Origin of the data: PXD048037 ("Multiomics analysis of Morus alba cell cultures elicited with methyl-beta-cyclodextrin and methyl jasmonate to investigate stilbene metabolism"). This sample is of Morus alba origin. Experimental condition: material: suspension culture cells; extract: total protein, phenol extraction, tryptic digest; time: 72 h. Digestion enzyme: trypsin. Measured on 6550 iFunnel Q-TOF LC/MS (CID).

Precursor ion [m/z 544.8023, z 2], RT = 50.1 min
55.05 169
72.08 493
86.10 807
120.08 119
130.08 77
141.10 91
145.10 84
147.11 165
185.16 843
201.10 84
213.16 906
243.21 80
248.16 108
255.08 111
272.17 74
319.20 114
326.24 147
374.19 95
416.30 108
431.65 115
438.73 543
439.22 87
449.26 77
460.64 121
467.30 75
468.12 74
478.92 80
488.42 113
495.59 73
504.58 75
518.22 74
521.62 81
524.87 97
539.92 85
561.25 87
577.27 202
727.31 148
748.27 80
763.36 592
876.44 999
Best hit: VIIWEEATK (very strong)
Modifications: none | Elemental formula: C51H81N11O15 | Monoisotopic mass: 1087.5914 Da | Precursor error: -1.2 ppm | From protein: Protein SEC13-like protein (L484_026263, W9R6B1) | Neutral mass: 1087.590 Da | Residues whose order the peaks leave open: V1-I2
Identified fragments:
72.08: imm. V
86.10: imm. L/I
130.08: y1-NH3
147.11: y1
185.16: a2
213.16: b2
248.16: y2
319.20: y3
326.24: b3
438.73: y7^2
577.27: y5
763.36: y6
876.44: y7